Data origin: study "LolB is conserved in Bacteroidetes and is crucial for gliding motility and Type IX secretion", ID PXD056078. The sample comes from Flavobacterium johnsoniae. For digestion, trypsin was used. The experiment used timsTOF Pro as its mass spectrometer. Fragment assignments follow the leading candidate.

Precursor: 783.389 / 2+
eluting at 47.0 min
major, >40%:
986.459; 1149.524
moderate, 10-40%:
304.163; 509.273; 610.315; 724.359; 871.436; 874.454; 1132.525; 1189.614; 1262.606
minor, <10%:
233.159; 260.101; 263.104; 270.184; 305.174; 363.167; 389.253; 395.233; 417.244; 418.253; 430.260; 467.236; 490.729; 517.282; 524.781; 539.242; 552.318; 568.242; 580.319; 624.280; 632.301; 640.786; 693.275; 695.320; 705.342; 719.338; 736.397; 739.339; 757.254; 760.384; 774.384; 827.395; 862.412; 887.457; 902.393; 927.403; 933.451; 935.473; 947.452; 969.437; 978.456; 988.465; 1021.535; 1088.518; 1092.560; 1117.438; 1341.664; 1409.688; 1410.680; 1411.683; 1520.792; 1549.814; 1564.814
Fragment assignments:
y3+	395.233
y4+	509.273
y5+	610.315
y6+	724.359
y7+	871.436
y8+	986.459
y9+	1149.524
y10+	1262.606
y11+	1409.688
y11++	705.342
b3+	304.163
b4+	417.244
b5+	580.319
y8-NH3+	969.437
a4+	389.253
a5+	552.318
parent-H2O++	774.384
internal DF	263.104
internal FNT	363.167
Sequences that fit:
1) GVFIYDFNTNTFK | very strong, 99%
Modifications: none | Formula: C75H104N16O21 | Theoretical neutral mass: 1564.7562 Da | Cleavages seen: 9 of 12 | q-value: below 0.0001 | From protein: Regulatory protein, luxR family (SAMN05444388_10449, A0A1M5M6G2) | Species: Flavobacterium johnsoniae | Neutral mass: 1564.763 Da